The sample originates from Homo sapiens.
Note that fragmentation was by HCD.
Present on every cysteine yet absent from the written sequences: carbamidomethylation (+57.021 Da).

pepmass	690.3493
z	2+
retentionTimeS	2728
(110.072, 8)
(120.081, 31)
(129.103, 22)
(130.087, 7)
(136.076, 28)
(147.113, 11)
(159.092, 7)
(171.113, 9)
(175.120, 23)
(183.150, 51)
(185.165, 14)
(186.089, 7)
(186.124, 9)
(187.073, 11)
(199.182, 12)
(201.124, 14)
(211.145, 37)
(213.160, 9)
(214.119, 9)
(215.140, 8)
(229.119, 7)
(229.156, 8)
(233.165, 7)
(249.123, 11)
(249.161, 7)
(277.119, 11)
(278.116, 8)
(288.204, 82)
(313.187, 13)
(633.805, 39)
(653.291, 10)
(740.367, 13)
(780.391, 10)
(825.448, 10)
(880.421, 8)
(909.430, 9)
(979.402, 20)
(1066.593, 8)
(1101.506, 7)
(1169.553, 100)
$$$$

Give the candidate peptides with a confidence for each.
  LPPYETFEDLR [0.99]

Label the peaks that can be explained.
175.120 -> y1+; 288.204 -> y2+; 780.391 -> y6+; 909.430 -> y7+; 1169.553 -> y9+; 633.805 -> y10++; 211.145 -> b2+; 183.150 -> a2+; 201.124 -> internal DL-CO; 229.119 -> internal DL; 249.123 -> internal TF; 277.119 -> internal FE; 120.081 -> imm. F; 136.076 -> imm. Y

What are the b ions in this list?
b2.

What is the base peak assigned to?
At m/z 1169.553 the ion is y9+, which denotes the last 9 residues (PYETFEDLR), charge 1+.